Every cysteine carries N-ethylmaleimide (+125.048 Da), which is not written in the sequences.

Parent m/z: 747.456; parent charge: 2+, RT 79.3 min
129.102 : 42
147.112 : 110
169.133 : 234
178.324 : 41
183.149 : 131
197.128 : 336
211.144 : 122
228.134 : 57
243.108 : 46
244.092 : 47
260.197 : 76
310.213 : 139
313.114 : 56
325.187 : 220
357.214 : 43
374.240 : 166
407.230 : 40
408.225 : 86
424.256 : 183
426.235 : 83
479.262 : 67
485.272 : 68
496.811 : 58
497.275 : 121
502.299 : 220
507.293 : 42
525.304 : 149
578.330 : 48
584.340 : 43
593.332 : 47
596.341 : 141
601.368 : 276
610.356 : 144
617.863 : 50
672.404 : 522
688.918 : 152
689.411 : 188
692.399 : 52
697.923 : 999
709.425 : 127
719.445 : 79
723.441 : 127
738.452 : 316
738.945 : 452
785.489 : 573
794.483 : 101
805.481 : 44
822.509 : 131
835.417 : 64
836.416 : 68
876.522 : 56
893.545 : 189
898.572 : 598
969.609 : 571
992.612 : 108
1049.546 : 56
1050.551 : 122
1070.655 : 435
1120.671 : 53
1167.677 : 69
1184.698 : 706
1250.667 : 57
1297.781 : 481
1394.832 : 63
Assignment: VPLNTALLAVQNLK
Conf.: 0.99
Chemical formula: C68H120N18O19
Calculated monoisotopic mass: 1492.8977 Da
Explained intensity: 90%
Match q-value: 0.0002
Neutral mass: 1492.897 Da
Ions assigned: y1-H2O at 129.102, y1 at 147.112, a2 at 169.133, int(PL-CO) at 183.149, b2 at 197.128, int(PL) at 211.144, int(LN) at 228.134, int(QN) at 243.108, y2 at 260.197, b3 at 310.213, int(PLN) at 325.187, y3-NH3 at 357.214, y3 at 374.240, b4-NH3 at 407.230, b4 at 424.256, int(PLNT) at 426.235, y4-NH3 at 485.272, int(PLNTA) at 497.275, y4 at 502.299, b5-H2O at 507.293, b5 at 525.304, b6-H2O at 578.330, y5-NH3 at 584.340, b6 at 596.341, y5 at 601.368, int(PLNTAL) at 610.356, y6 at 672.404, y13-H2O++ at 688.918, y13-NH3++ at 689.411, b7-NH3 at 692.399, y13++ at 697.923, b7 at 709.425, precursor-H2O++ at 738.452, precursor-NH3++ at 738.945, y7 at 785.489, b8-NH3 at 805.481, b8 at 822.509, b9-NH3 at 876.522, b9 at 893.545, y8 at 898.572, y9 at 969.609, b10 at 992.612, y10 at 1070.655, b11 at 1120.671, y11-NH3 at 1167.677, y11 at 1184.698, y12 at 1297.781, y13 at 1394.832

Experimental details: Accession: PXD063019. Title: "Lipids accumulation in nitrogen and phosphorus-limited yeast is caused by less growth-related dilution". The study's record names Yarrowia lipolytica and Rhodotorula toruloides. The sample: strain: IFO0880; material: cells; method: label-free data-dependent acquisition, Orbitrap Fusion Lumos. Proteins were subjected to digestion with trypsin. Spectra were acquired by HCD fragmentation.